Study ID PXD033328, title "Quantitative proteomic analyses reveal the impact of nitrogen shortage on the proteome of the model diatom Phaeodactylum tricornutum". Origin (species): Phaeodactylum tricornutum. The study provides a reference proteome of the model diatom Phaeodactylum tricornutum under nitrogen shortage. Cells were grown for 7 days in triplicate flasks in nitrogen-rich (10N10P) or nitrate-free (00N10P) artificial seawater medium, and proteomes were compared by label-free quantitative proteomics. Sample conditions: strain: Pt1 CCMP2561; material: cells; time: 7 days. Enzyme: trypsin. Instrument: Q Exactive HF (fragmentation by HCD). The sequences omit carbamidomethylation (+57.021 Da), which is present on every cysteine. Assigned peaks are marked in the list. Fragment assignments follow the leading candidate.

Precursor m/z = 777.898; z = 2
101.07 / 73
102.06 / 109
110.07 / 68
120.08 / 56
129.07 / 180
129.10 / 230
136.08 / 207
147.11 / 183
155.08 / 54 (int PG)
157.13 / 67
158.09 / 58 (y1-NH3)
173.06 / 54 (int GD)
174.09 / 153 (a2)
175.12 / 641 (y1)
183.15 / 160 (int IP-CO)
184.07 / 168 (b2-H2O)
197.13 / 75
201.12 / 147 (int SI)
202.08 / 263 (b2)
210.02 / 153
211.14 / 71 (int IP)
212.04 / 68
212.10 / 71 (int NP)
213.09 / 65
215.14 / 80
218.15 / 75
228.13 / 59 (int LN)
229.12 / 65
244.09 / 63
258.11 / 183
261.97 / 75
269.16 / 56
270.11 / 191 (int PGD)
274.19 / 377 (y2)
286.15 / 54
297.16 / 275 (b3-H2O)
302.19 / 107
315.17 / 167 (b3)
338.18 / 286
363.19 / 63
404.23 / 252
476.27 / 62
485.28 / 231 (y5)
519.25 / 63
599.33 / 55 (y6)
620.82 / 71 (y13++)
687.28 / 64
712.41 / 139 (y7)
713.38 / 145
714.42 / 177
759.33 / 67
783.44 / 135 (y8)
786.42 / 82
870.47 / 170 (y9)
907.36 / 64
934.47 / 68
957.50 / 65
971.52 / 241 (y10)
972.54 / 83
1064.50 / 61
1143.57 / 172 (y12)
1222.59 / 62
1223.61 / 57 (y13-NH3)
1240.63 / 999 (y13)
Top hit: NSIPGDTSALNPGGVR (0.99)
Backbone bonds with an ion: 11 of 15 | Protein match: Serine hydroxymethyltransferase (PTTT1_LOCUS2029, A0A8J9X0T2) | Location: 359-374 | Observed mass: 1553.781 Da | Residues the ladder does not order: N1-S2, G5-D6, P12-G14